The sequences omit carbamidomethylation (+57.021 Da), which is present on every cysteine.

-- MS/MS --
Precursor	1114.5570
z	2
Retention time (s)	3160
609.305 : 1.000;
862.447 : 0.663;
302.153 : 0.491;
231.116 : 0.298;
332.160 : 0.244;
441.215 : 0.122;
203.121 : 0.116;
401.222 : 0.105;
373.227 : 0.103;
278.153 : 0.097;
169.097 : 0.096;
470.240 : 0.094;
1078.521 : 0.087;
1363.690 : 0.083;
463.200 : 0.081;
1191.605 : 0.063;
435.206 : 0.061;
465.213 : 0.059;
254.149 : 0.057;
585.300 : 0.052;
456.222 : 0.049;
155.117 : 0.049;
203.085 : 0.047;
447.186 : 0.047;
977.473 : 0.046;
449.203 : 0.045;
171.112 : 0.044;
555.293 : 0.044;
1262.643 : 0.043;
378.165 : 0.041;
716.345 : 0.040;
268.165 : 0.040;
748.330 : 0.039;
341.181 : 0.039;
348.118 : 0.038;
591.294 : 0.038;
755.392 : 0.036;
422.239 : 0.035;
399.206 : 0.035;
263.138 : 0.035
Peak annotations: 278.153 is y2+ +MK, 441.215 is y3+ +Y, 609.305 is y5+ +PA, 862.447 is y8+ +PGV, 977.473 is y9+ +D, 1078.521 is y10+ +T, 1191.605 is y11+ +I, 1262.643 is y12+ +A, 1363.690 is y13+ +T, 231.116 is b2+ +VM, 302.153 is b3+ +A, 401.222 is b4+ +V, 748.330 is b7-H2O+, 203.121 is a2+, 373.227 is a4+, 169.097 is internal-PA, 171.112 is internal-AV, 203.085 is internal-MA, 254.149 is internal-PGV, 263.138 is internal-VY, 268.165 is internal-VPA, 332.160 is internal-PAY, 378.165 is internal-VYD, 422.239 is internal-PGVPA, 449.203 is internal-AVYD, 463.200 is internal-PAYM, 465.213 is internal-MAVY, 585.300 is internal-PGVPAY
Candidates, best first:
  VMAVYDSVTAITDPGVPAYMK - 99%
Mods: none | Monoisotopic mass: 2227.0905 Da | Intensity explained: 88% | Cleavages seen: 12 of 20 | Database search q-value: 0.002

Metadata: Digestion enzyme: trypsin. MS/MS on Q Exactive, fragmentation by HCD.